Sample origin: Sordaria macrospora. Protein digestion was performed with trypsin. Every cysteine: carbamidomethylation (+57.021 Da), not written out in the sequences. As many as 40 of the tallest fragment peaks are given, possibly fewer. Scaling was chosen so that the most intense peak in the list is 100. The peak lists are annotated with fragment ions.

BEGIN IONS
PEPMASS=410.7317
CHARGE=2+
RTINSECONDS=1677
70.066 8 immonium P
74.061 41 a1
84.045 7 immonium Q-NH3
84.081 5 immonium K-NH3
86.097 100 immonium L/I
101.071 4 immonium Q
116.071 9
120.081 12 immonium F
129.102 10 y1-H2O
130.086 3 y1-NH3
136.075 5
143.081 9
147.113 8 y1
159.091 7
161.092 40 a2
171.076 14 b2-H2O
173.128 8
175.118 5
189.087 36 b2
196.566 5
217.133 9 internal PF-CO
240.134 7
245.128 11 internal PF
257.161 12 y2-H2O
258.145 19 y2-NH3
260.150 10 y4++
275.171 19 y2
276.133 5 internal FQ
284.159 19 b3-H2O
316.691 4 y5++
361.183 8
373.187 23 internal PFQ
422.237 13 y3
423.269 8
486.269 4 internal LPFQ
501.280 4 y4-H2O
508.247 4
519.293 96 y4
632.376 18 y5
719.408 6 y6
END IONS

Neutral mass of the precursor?
Using (m/z − 1.00728) × 2, the mass is 819.449 Da.

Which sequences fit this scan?
TSLPFQK 0.99

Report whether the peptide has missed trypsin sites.
None.

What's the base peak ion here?
Peak m/z 86.097 -> immonium L/I: the immonium ion of leucine or isoleucine.

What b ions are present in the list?
b2.